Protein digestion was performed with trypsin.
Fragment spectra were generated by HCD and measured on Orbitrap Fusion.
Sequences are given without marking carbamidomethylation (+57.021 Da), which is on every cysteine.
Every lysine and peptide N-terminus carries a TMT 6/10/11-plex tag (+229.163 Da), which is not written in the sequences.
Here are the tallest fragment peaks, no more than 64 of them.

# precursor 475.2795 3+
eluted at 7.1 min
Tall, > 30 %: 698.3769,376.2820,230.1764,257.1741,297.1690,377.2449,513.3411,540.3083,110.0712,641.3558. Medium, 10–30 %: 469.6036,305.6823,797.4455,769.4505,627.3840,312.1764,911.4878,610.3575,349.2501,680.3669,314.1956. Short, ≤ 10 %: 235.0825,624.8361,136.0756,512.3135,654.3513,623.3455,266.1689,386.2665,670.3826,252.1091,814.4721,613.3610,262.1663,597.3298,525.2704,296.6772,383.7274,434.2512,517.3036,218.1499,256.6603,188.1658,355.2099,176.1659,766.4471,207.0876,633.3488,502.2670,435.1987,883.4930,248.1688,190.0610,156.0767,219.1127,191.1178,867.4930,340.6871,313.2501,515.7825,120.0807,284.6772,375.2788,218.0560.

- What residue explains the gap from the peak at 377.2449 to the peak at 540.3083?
  Between the peaks lies a gap of 163.0634, matching tyrosine (Y), for which the residue mass is 163.0633.

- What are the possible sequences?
  1) FYTGVNHK (prob. 99%)

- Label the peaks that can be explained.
  imm(H) (110.07), imm(F) (120.08), imm(Y) (136.08), y2++ (257.17), y3-NH3++ (305.68), y3++ (314.20), a1 (349.25), y1 (376.28), b1 (377.24), y5-NH3++ (383.73), y6-NH3++ (434.25), p-NH3+++ (469.60), a2 (512.31), y2 (513.34), y7-NH3++ (515.78), b2 (540.31), y3-NH3 (610.36), a3 (613.36), b3-H2O (623.35), y3 (627.38), b3 (641.36), a4 (670.38), b4-H2O (680.37), b4 (698.38), y5-NH3 (766.45), a5 (769.45), b5 (797.45), y6-NH3 (867.49), a6 (883.49), b6 (911.49)

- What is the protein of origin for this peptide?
  Elongation factor G (fusA, P0A6N0), residues 32 to 39.

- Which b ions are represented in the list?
  b1, b2, b3, b4, b5 and b6.